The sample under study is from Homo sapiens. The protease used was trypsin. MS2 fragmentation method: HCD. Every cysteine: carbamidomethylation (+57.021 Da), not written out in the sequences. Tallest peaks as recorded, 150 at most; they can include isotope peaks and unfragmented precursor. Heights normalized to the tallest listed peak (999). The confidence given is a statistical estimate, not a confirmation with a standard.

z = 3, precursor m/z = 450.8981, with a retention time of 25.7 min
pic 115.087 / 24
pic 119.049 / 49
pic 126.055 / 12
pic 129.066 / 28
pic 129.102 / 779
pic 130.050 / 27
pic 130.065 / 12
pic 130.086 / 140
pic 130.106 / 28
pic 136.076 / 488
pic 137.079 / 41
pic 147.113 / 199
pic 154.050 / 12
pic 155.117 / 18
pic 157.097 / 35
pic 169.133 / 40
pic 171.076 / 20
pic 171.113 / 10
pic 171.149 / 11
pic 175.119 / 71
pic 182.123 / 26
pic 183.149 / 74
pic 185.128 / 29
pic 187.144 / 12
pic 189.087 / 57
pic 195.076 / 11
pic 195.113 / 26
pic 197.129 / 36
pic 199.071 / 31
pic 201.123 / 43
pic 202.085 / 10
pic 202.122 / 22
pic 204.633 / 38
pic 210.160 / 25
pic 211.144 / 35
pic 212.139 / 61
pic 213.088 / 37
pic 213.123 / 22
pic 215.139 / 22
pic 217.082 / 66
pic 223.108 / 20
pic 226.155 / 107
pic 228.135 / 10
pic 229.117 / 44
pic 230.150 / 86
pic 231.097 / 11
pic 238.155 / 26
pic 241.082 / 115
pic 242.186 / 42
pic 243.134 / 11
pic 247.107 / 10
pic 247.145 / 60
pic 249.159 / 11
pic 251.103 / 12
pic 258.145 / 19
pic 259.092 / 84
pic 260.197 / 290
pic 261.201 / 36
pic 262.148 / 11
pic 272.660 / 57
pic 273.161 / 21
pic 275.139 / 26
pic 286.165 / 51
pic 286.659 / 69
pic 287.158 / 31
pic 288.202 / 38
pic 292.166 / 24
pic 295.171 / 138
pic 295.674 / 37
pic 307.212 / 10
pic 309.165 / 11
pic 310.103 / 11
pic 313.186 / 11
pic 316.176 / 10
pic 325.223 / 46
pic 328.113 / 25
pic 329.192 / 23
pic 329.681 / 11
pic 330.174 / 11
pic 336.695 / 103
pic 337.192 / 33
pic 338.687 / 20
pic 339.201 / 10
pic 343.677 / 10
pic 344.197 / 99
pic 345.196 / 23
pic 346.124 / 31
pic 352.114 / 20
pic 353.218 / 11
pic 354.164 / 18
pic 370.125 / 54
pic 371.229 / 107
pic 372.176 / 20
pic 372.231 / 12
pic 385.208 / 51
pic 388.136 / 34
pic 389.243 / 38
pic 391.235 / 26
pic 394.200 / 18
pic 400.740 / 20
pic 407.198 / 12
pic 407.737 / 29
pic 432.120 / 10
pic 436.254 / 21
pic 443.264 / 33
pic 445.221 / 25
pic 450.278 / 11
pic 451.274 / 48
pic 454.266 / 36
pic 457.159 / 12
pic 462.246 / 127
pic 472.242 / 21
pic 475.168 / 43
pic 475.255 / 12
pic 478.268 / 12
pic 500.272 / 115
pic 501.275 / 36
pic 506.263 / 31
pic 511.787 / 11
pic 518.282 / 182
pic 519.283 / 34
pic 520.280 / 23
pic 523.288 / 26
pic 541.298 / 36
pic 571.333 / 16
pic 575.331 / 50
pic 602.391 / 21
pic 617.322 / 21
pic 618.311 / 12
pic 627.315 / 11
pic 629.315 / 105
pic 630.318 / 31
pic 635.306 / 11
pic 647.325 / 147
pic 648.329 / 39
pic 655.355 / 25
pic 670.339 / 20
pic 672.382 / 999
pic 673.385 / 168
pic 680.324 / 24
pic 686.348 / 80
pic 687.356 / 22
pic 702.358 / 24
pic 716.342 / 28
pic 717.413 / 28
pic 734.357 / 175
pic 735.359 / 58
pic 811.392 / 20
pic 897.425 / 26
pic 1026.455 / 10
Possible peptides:
#1 PKVEYSEEELK, very high
Modified residues: none
Mass error: +0.7 ppm
Share of listed intensity explained: 46%
Cleavages seen: 10 of 10
From protein: X-ray repair cross-complementing protein 6 (XRCC6, P12956)
Position in protein: 555-565
Protein's organism: Homo sapiens
Residues whose order the peaks leave open: none
Peaks accounted for:
y1-H2O	129.102
Imm-Y	136.076
y2	260.197
y1	147.113
y4	518.282
y6	734.357
y5	647.325
y1-NH3	130.086
y4-H2O	500.272
b2	226.155
y3-H2O	371.229
y5-H2O	629.315
b6-H2O	686.348
y6 13C	735.359
int. EEE-H2O	370.125
b3	325.223
int. SEEE	475.168
y2-H2O	242.186
Imm-Y 13C	137.079
y5 13C	648.329
y3	389.243
b4	454.266
y4-H2O 13C	501.275
y2 13C	261.201
int. EEE	388.136
y4 13C	519.283
y5-H2O 13C	630.318
int. SEE	346.124
y6-H2O	716.342
y7	897.425
int. SEE-H2O	328.113
parent-NH3+++	445.221
int. KVEY	520.280
b6-H2O 13C	687.356
b4-H2O	436.254
int. EEL	372.176
int. EEL-H2O	354.164
y10-H2O++	618.311
y3-H2O 13C	372.231
y10++	627.315
b5++	309.165
b6-H2O++	343.677
b3-H2O	307.212
y8	1026.455